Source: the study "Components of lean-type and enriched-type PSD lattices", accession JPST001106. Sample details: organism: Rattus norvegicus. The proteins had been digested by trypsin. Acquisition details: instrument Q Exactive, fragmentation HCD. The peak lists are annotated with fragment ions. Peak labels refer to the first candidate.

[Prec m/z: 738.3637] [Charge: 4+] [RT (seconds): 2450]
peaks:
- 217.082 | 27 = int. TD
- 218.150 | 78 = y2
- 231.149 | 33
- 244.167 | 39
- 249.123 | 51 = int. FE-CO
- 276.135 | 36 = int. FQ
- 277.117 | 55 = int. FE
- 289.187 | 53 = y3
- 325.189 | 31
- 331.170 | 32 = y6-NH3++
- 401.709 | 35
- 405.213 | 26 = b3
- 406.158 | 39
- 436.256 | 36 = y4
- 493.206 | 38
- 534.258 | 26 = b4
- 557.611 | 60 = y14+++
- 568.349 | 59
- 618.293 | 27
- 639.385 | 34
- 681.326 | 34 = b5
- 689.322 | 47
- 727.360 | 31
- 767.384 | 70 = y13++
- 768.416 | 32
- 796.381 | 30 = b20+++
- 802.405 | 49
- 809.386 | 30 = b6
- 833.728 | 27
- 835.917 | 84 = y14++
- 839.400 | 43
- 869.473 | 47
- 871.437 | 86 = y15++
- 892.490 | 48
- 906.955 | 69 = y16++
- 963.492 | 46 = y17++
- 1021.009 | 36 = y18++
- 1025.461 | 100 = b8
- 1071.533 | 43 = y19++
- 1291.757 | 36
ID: KFEEFQTDLAAHEERVNEVNQFAAK
Est. probability: 99%
Chemical formula: C130H196N36O43 | Matched intensity: 61% | Residues the ladder does not order: K1-E3, E13-N20, A24-K25